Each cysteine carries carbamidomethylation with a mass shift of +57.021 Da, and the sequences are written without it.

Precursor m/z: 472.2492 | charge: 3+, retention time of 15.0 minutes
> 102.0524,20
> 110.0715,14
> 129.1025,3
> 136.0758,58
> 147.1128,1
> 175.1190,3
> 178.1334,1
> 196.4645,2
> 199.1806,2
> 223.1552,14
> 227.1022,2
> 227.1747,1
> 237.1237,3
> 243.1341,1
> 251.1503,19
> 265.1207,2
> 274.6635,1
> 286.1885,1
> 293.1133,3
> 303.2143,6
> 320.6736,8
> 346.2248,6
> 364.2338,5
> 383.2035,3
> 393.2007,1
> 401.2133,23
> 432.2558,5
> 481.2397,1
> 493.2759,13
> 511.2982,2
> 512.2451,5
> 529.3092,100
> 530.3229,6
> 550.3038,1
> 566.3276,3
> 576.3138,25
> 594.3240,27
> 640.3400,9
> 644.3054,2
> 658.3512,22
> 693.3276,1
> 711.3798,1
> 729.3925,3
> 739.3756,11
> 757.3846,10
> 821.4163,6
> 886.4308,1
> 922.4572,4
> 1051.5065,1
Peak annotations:
| m/z | ion |
|---|---|
| 110.0715 | immonium H |
| 129.1025 | y1-H2O+ |
| 136.0758 | immonium Y |
| 147.1128 | y1+ |
| 199.1806 | IL-CO internal |
| 223.1552 | a2+ |
| 227.1022 | EP internal |
| 227.1747 | IL internal |
| 243.1341 | LE internal |
| 251.1503 | b2+ |
| 286.1885 | y2-NH3+ |
| 293.1133 | YE internal |
| 303.2143 | y2+ |
| 320.6736 | y5-H2O++ |
| 346.2248 | b3-H2O+ |
| 364.2338 | b3+ |
| 383.2035 | PER internal |
| 432.2558 | y3+ |
| 493.2759 | b4+ |
| 511.2982 | y4-H2O+ |
| 512.2451 | EPER internal |
| 529.3092 | y4+ |
| 566.3276 | a5+ |
| 576.3138 | b5-H2O+ |
| 594.3240 | b5+ |
| 640.3400 | y5-H2O+ |
| 658.3512 | y5+ |
| 729.3925 | a6+ |
| 739.3756 | b6-H2O+ |
| 757.3846 | b6+ |
| 821.4163 | y6+ |
| 886.4308 | b7+ |
| 922.4572 | y7+ |
| 1051.5065 | y8+ |
Possible peptides: {"HILETYEPERK": "99%"}
PTMs: none
Monoisotopic mass: 1413.7252 Da
Mass error: +0.4 ppm
Explained intensity: 85%
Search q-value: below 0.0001
Organism: Sordaria macrospora

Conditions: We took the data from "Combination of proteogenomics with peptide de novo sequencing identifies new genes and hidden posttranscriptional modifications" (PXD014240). Species of origin: Sordaria macrospora. Experimental condition: strain: R19027 (wild type); genotype: wild type; genome: PRJNA391581; material: mycelium; time: 7 days; medium: BMM liquid medium; method: trypsin digestion, pH 8. The protease used was trypsin.